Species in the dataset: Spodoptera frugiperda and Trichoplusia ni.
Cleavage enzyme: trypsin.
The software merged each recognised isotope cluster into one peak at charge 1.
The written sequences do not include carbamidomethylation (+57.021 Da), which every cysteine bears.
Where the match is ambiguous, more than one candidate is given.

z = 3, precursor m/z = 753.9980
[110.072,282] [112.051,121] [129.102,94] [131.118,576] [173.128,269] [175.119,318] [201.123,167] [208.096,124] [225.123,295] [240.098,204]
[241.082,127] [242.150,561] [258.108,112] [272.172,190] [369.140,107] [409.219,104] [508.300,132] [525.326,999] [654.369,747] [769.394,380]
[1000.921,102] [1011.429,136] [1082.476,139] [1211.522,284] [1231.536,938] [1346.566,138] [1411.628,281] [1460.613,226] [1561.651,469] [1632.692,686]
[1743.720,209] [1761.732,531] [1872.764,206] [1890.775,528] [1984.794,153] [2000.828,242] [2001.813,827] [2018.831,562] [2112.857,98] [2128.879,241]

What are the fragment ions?
175.119 (y1+ +R), 272.172 (y2+ +P), 525.326 (y4+ +PR), 654.369 (y5+ +E), 769.394 (y6+ +D), 1231.536 (y10+), 1346.566 (y11+ +D), 1460.613 (y12+ +N), 1561.651 (y13+ +T), 1632.692 (y14+ +A), 1761.732 (y15+ +E), 1890.775 (y16+ +E), 2018.831 (y17+ +Q), 242.150 (b2+ +LQ), 508.300 (y4-NH3+), 1743.720 (y15-H2O+), 1872.764 (y16-H2O+), 2000.828 (y17-H2O+), 2001.813 (y17-NH3+), 1000.921 (y17-H2O++), 2128.879 (y18-H2O+), 225.123 (b2-NH3+), 1011.429 (b9-H2O+), 240.098 (int(QE-H2O)), 258.108 (int(QE))

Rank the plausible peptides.
LQQEEATNDSEMDDEPRPR, probability 0.99